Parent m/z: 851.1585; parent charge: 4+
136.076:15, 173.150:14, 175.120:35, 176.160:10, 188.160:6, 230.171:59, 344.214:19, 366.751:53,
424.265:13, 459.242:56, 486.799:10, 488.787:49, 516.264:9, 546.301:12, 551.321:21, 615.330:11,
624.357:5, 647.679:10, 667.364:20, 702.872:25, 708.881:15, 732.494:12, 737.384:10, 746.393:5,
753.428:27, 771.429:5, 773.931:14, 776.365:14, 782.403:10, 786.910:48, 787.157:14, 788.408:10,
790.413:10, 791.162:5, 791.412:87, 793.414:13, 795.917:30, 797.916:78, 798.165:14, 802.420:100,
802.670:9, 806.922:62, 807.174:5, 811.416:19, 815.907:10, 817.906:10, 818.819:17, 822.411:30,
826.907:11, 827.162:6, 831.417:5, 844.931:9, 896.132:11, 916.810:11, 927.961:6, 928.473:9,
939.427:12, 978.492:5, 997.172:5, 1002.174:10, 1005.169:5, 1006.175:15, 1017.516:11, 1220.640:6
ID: [TMT6plex]-NDGVK[TMT6plex]ESSEST[Phospho]NTT[Phospho]IEDEDTK[TMT6plex]VR, 30% / [TMT6plex]-NDGVK[TMT6plex]ESSES[Phospho]TNTT[Phospho]IEDEDTK[TMT6plex]VR, 30% / [TMT6plex]-NDGVK[TMT6plex]ESSESTNT[Phospho]T[Phospho]IEDEDTK[TMT6plex]VR, 15%
Precursor neutral mass: 3400.605 Da
Fragment annotation, assuming the first: 230.17 -> tag ion; 459.24 -> b2; 366.75 -> y4 2+; 488.79 -> y6 2+; 175.12 -> y1; 702.87 -> b9 2+; 551.32 -> b6 2+; 667.36 -> y9 2+; 344.21 -> b1; 708.88 -> y10-H3PO4 2+; 424.27 -> y5 2+; 732.49 -> y4; 546.30 -> y7 2+; 615.33 -> b4; 486.80 -> b5 2+; 737.38 -> b10-H2O 2+; 844.93 -> b12-H3PO4 2+; 516.26 -> b3; 1220.64 -> y8; 746.39 -> b10 2+

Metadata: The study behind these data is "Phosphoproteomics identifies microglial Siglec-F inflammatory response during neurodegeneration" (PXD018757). Source species: Mus musculus. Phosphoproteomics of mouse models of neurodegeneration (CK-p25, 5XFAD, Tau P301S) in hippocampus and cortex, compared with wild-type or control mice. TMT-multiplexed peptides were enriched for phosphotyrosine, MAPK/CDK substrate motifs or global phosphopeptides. Digestion protease: trypsin. Fragmented by HCD.